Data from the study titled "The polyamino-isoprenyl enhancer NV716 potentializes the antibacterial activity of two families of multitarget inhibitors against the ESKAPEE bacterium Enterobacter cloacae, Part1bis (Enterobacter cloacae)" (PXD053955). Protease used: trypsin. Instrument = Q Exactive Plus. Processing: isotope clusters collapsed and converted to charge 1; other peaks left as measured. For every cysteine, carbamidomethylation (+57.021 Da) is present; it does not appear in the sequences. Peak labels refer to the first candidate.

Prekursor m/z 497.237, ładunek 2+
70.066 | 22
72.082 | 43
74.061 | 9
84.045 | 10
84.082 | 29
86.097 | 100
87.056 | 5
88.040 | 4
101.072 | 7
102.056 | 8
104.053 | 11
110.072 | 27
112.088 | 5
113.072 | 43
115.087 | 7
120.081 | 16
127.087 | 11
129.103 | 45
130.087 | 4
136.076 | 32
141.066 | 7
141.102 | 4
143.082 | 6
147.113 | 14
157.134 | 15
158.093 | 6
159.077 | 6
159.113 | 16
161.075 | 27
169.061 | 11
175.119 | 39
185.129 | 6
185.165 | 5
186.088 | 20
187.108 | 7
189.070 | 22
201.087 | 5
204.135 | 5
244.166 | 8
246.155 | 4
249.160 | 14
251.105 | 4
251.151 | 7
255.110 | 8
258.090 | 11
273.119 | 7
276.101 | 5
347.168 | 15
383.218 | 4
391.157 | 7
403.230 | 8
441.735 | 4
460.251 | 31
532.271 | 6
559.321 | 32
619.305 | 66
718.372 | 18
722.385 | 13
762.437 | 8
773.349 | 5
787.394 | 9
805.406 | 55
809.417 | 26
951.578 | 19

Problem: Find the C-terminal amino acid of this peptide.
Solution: Residue: arginine (R).

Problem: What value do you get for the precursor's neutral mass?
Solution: Multiplying (m/z − 1.00728) by 2 gives a neutral mass of 992.459 Da.

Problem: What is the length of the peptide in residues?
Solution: 9 residues in total.

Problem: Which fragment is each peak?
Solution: 175.119 (y1); 403.230 (y3); 532.271 (y4); 619.305 (y5); 718.372 (y6); 805.406 (y7); 189.070 (b2); 276.101 (b3); 158.093 (y1-NH3); 787.394 (y7-H2O); 258.090 (b3-H2O); 161.075 (a2); 72.082 (immonium V); 84.045 (immonium E-H2O); 102.056 (immonium E); 104.053 (immonium M); 112.088 (immonium R-NH3)

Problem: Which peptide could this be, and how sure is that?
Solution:
  GMSVSEVER [almost certain]

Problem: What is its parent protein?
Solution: Methionine synthase (TUM16652_32540, A0ABD0BWX8), residues 1208 to 1216 (not unique: other genes encoding it, 8).

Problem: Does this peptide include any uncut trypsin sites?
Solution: Zero missed sites.

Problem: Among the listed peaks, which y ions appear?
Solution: y1, y3, y4, y5, y6 and y7.